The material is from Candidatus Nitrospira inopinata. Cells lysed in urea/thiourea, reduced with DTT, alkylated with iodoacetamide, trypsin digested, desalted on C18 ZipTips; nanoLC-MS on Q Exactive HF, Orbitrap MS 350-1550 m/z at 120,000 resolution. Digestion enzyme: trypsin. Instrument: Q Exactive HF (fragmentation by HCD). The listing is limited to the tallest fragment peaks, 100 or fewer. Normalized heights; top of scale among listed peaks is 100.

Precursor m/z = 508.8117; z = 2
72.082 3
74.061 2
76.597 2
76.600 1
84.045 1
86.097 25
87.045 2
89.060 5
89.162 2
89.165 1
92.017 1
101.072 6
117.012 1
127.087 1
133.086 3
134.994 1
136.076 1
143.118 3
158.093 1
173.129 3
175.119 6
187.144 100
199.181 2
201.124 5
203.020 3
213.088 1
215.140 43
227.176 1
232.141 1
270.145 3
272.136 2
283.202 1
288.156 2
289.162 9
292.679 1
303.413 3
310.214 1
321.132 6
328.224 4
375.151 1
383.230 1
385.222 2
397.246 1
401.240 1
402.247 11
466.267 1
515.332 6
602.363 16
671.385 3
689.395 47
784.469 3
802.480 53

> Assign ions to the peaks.
175.119 = y1+ +R; 232.141 = y2+ +G; 289.162 = y3+ +G; 402.247 = y4+ +L; 515.332 = y5+ +L; 602.363 = y6+ +S; 689.395 = y7+ +S; 802.480 = y8+ +L; 215.140 = b2+ +TL; 328.224 = b3+ +L; 158.093 = y1-NH3+; 272.136 = y3-NH3+; 385.222 = y4-NH3+; 292.679 = y6-H2O++; 671.385 = y7-H2O+; 784.469 = y8-H2O+; 310.214 = b3-H2O+; 397.246 = b4-H2O+; 74.061 = a1+; 187.144 = a2+; 173.129 = LS-CO internal; 199.181 = LL-CO internal; 201.124 = LS internal; 227.176 = LL internal; 270.145 = LSS-H2O internal; 288.156 = LSS internal; 401.240 = LLSS internal; 86.097 = immonium L/I

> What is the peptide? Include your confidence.
TLLSSLLGGR [99%]

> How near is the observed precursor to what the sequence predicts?
Error +6.1 ppm vs. calculated m/z 508.8086.

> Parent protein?
Peptidase M24 (NITINOP_1087, A0A0S4KSD3), residues 94 to 103.

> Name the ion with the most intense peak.
The peak at m/z 187.144 is the ion a2+, which here means the first 2 residues (TL), charge 1+, minus CO.